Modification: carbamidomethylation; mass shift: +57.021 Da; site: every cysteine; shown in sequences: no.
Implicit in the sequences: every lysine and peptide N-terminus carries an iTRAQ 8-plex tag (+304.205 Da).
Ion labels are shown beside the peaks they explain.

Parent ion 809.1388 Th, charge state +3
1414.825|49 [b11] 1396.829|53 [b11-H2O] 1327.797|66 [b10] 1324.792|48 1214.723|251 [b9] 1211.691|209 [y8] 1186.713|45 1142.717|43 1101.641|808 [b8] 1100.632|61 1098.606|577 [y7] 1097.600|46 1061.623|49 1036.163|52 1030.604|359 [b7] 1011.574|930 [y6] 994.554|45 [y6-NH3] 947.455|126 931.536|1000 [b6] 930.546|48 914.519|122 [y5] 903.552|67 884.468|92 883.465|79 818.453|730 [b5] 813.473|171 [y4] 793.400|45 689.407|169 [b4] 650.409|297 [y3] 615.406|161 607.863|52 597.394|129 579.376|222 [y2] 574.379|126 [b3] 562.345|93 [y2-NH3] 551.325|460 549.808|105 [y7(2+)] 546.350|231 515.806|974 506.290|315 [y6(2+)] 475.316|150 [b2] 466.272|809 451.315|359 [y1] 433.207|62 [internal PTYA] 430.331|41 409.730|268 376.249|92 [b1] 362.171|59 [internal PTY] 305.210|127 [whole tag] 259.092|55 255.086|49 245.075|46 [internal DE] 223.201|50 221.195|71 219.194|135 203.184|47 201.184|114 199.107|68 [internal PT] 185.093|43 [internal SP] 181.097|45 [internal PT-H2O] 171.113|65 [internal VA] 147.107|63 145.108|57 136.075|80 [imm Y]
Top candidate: AVVDELVALLSPTYAQK
Confidence: 0.99
Alternatives: n/a
Modified residues: only the fixed ones | Chemical formula: C97[13C]14H185N25[15N]2O32 | Backbone bonds with an ion: 16 of 16 | Measured neutral mass: 2424.395 Da

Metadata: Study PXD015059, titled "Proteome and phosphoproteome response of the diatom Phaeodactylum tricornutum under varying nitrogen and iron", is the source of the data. Taxonomy: Phaeodactylum tricornutum. Digestion: trypsin. Tandem mass spectra were obtained on LTQ Orbitrap Velos.